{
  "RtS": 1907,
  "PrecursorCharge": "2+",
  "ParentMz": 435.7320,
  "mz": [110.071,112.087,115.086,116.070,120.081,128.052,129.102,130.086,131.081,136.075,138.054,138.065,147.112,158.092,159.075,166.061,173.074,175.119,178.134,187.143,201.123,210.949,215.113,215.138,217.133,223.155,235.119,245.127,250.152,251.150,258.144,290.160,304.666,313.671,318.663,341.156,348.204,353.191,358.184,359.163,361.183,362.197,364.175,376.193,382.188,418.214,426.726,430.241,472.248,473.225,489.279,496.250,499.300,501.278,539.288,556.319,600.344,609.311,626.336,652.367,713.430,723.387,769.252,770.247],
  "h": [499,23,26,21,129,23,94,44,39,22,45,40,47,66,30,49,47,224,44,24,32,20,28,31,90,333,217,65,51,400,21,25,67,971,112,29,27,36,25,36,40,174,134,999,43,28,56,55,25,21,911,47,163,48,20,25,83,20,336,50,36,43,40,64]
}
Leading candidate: FPHLGSGR
Probability: 0.99
Other candidates: none found
Modifications: none | Theoretical neutral mass: 869.4508 Da | Precursor mass error: -1.5 ppm | Backbone bonds with an ion: 5 of 7 | Species: Homo sapiens | Observed mass: 869.449 Da | Residues whose order the peaks leave open: G5-G7
Ions assigned: 175.119 [y(1)] | 376.193 [y(4)] | 489.279 [y(5)] | 626.336 [y(6)] | 313.671 [y(6)(2+)] | 723.387 [y(7)] | 362.197 [y(7)(2+)] | 245.127 [b(2)] | 382.188 [b(3)] | 158.092 [y(1)-17] | 215.113 [y(2)-17] | 358.184 [y(4)-18] | 359.163 [y(4)-17] | 472.248 [y(5)-17] | 609.311 [y(6)-17] | 304.666 [y(6)-18(2+)] | 353.191 [y(7)-18(2+)] | 364.175 [b(3)-18] | 217.133 [a(2)] | 426.726 [precursor-18(2+)] | 223.155 [int. HL-28] | 235.119 [int. PH] | 251.150 [int. HL] | 258.144 [int. LGS] | 348.204 [int. PHL] | 110.071 [imm. H] | 112.087 [imm. R-17] | 120.081 [imm. F]

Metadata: Origin (species): Homo sapiens. Protease for the digest: trypsin. Fragmentation | HCD.